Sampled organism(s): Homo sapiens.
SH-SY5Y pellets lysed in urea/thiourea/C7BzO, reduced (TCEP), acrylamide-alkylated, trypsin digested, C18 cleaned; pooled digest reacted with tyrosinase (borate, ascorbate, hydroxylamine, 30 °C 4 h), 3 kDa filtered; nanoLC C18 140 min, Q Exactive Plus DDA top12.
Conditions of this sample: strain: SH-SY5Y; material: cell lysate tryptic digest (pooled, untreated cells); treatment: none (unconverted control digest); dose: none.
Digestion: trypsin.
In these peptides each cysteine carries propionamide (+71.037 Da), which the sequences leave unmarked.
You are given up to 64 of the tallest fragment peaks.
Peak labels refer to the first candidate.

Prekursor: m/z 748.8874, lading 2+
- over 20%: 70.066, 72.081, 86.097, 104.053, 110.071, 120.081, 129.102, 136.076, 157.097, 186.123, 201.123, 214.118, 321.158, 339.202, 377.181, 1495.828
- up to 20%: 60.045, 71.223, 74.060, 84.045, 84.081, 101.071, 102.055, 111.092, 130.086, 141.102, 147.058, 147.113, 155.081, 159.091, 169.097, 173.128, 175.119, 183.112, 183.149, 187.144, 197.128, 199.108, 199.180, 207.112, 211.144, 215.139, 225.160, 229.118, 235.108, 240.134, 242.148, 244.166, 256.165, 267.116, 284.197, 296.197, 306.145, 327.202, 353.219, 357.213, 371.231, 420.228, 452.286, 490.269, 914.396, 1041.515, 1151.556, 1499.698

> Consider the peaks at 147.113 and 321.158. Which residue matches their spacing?
Here the gap is 174.045, a match for cysteine (C) with propionamide with its residue mass of 174.046.

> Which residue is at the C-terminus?
Lysine (K).

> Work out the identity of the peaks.
147.113 is y1; 321.158 is y2; 420.228 is y3; 914.396 is y7; 157.097 is b2; 256.165 is b3; 357.213 is b4; 130.086 is y1-NH3; 339.202 is b4-H2O; 452.286 is b5-H2O; 129.102 is a2; 173.128 is internal VT-CO; 183.112 is internal VT-H2O; 187.144 is internal TL-CO; 197.128 is internal TL-H2O; 201.123 is internal VT; 215.139 is internal TL; 229.118 is internal EV; 60.045 is S immonium; 72.081 is V immonium; 74.060 is T immonium; 84.045 is E-H2O immonium; 84.081 is K-NH3 immonium; 86.097 is L/I immonium; 102.055 is E immonium; 136.076 is Y immonium

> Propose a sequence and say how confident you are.
GVVTLLSDYEVCK - near certain, 99%

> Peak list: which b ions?
b2, b3 and b4.

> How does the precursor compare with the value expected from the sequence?
The calculated m/z comes out at 748.8869, for an error of +0.7 ppm.

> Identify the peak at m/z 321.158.
Peak at m/z 321.158, assigned y2: the last 2 residues (CK), charge 1+.

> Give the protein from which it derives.
mRNA turnover protein 4 homolog (MRTO4, Q9UKD2), residues 165 to 177.